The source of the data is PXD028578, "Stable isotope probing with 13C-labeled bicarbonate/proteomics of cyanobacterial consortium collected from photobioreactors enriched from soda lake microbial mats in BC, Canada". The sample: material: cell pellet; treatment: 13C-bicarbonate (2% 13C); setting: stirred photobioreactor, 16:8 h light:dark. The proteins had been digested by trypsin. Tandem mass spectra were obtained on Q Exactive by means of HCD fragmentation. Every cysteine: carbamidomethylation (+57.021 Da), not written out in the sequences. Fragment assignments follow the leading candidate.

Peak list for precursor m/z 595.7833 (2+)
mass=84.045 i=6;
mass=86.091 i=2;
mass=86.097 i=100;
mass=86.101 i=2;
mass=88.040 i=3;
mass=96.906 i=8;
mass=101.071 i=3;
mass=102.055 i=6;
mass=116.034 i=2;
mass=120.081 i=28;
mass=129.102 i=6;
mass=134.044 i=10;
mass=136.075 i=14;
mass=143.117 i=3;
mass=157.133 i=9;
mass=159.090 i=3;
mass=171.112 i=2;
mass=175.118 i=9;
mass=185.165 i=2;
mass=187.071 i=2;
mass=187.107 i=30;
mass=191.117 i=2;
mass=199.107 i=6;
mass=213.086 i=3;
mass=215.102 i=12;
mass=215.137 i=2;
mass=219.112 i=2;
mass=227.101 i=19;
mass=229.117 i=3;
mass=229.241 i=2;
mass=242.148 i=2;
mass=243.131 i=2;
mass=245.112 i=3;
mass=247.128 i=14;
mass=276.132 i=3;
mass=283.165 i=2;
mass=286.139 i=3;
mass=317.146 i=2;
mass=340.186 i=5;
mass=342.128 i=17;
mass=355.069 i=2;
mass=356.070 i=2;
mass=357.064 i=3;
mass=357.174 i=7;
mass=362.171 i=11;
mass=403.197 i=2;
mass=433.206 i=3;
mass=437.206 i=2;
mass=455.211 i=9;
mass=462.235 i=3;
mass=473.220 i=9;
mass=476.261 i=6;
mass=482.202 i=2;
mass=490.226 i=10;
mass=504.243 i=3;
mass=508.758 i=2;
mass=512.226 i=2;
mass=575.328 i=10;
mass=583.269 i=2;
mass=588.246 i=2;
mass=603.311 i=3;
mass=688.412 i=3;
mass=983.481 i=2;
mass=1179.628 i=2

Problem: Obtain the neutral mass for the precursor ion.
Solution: Neutral mass: 1189.552 Da; formula: (m/z − 1.00728) × 2.

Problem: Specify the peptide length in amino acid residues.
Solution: 11 residues.

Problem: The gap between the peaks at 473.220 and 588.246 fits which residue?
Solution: The observed gap, 115.026, agrees with the residue mass of aspartate (D), 115.027.

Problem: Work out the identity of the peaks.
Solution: 134.044 y1 +D, 247.128 y2 +L, 473.220 y4 +PE, 588.246 y5 +D, 215.102 b2 +DV, 362.171 b3 +F, 433.206 b4 +A, 490.226 b5 +G, 603.311 b6 +I, 116.034 y1-18, 229.117 y2-18, 455.211 y4-18, 88.040 a1, 187.107 a2, 462.235 a5, 143.117 int(GI-28), 171.112 int(GI), 191.117 int(FA-28), 199.107 int(PE-28), 213.086 int(DP), 215.137 int(EL-28), 219.112 int(FA), 227.101 int(PE), 242.148 int(AGI), 243.131 int(EL), 276.132 int(FAG), 286.139 int(GID), 340.186 int(PEL), 342.128 int(DPE), 357.174 int(AGID), 84.045 imm E-18, 86.097 imm L/I, 102.055 imm E, 120.081 imm F

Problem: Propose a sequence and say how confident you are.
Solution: DVFAGIDPELD (0.99)

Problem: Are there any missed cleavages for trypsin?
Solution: No, none.